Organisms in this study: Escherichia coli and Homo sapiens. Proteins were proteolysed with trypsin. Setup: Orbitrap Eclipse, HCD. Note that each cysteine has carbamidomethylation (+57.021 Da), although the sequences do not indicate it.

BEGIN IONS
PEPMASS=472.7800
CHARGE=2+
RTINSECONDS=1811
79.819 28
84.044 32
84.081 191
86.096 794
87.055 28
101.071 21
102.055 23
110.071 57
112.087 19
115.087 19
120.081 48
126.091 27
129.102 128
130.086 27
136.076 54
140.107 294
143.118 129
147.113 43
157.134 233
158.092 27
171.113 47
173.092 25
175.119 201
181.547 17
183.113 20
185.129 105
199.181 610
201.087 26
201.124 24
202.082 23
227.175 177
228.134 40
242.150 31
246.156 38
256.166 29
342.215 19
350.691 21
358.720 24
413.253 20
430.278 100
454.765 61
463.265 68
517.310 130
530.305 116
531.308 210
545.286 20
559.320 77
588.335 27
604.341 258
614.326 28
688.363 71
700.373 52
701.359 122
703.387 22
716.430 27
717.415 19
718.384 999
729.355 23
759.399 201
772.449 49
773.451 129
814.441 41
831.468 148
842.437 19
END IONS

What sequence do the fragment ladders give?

The neutral mass is 943.545 Da for the 2+ precursor at m/z 472.7800.

y ladder as read from the C-terminus, with water plus a proton (19.018) as the base:
y1 175.119: +156.101 = R
y2 246.156: +71.037 = A
y ion 430.278: +184.122 = a gap, perhaps A + L/I
y ion 517.310: +87.032 = S
y ion 604.341: +87.031 = S
y ion 718.384: +114.043 = N
y ion 831.468: +113.084 = L/I
Gap from the last y ion to MH+: 113.08 = L/I

Putting the steps together: LLNSS{184.122}AR. This is not a full sequence. L stands for leucine or isoleucine, which have the same mass.

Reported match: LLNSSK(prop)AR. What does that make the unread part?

- K(prop): calculated 184.121, observed 184.122
Peptide mass: 943.545 Da (calculated).

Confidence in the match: 0.90
Ions assigned: 175.119 [y(1) +R] | 246.156 [y(2) +A] | 430.278 [y(3) +K(prop)] | 517.310 [y(4) +S] | 604.341 [y(5) +S] | 718.384 [y(6) +N] | 831.468 [y(7) +L] | 227.175 [b(2) +LL] | 158.092 [y(1)-NH3] | 413.253 [y(3)-NH3] | 700.373 [y(6)-H2O] | 701.359 [y(6)-NH3] | 350.691 [y(6)-H2O 2+] | 814.441 [y(7)-NH3] | 199.181 [a(2)] | 202.082 [int(NS)] | 228.134 [int(LN)] | 256.166 [int(K(prop)A)] | 86.096 [imm. L/I] | 87.055 [imm. N] | 112.087 [imm. R-NH3]